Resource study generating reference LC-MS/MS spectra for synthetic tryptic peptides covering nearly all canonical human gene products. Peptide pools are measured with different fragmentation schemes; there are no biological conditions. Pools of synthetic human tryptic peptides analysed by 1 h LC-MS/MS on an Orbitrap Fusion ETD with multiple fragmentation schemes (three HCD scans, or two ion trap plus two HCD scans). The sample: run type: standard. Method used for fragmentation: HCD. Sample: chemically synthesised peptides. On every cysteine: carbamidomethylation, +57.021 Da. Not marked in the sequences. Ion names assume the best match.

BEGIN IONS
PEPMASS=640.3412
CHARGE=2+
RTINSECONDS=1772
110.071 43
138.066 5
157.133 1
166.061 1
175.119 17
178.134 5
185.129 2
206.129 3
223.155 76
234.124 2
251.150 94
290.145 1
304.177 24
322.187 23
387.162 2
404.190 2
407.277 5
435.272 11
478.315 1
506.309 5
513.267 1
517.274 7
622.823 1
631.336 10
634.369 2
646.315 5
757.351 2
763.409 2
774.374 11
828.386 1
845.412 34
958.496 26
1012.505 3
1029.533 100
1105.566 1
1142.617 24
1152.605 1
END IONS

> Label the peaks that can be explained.
y(1) +R = 175.12, y(2) +D = 290.15, y(3) +N = 404.19, y(4) +L = 517.27, y(5) +E = 646.32, y(6) +Q = 774.37, y(7) +A = 845.41, y(8) +I = 958.50, y(9) +A = 1029.53, y(10) +L = 1142.62, b(2) +HL = 251.15, b(3) +A = 322.19, b(4) +I = 435.27, b(5) +A = 506.31, b(6) +Q = 634.37, b(7) +E = 763.41, b(10) +LND = 1105.57, y(3)-NH3 = 387.16, y(6)-NH3 = 757.35, y(7)-NH3 = 828.39, y(9)-NH3 = 1012.51, b(3)-H2O = 304.18, a(2) = 223.16, a(4) = 407.28, a(5) = 478.32, prec-H2O²⁺ = 631.34, int(LA-CO) = 157.13, int(LA) = 185.13, H immonium = 110.07

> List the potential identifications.
  HLAIAQELNDR [confident, 99%]

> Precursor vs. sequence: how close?
theoretical_mz=640.3413; error=-0.2 ppm.